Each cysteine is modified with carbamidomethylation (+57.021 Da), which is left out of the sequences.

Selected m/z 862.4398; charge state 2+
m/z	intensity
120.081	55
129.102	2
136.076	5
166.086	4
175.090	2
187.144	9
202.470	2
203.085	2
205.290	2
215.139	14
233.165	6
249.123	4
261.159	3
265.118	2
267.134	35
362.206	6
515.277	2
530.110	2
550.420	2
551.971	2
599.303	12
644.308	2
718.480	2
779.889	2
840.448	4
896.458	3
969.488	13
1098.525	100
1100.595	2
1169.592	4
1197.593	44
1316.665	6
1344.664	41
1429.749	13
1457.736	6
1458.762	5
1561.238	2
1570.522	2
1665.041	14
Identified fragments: {"y_1 +F": 166.086, "y_2 +T": 267.134, "b_2 +AM": 203.085, "b_5 +GVR": 515.277, "b_8 +EPV": 840.448, "b_9 +E": 969.488, "b_10 +E": 1098.525, "b_11 +V": 1197.593, "b_11²⁺": 599.303, "b_12 +F": 1344.664, "b_13 +L": 1457.736, "y_2-H2O": 249.123, "y_3-H2O": 362.206, "a_2": 175.090, "a_11": 1169.592, "a_12": 1316.665, "a_13": 1429.749, "int LT-CO": 187.144, "int LT": 215.139, "int FL-CO": 233.165, "int FL": 261.159, "immonium F": 120.081}
Candidates:
1. AMGVREPVEEVFLTF, high
PTMs: none; Calculated mass: 1722.8651 Da; Precursor mass error: -0.0 ppm; Share of listed intensity explained: 88%; Backbone bonds with an ion: 9 of 14; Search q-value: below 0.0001; Protein match: glutamate racemase (NVIE_018800, A0A060HRI0); Residues: 257-271; Precursor neutral mass: 1722.865 Da; Residues the ladder does not order: A1-M2, G3-R5, E6-V8

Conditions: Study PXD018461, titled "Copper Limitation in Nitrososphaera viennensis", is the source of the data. The analysed material came from Nitrososphaera viennensis EN76. Sample details: strain: EN76; material: cells; treatment: copper limitation (TETA chelator); time: 13 days; extract: TRIzol protein extract. The digesting enzyme was trypsin. Instrument | Q Exactive Plus. Processing: isotope clusters collapsed and converted to charge 1; other peaks left as measured.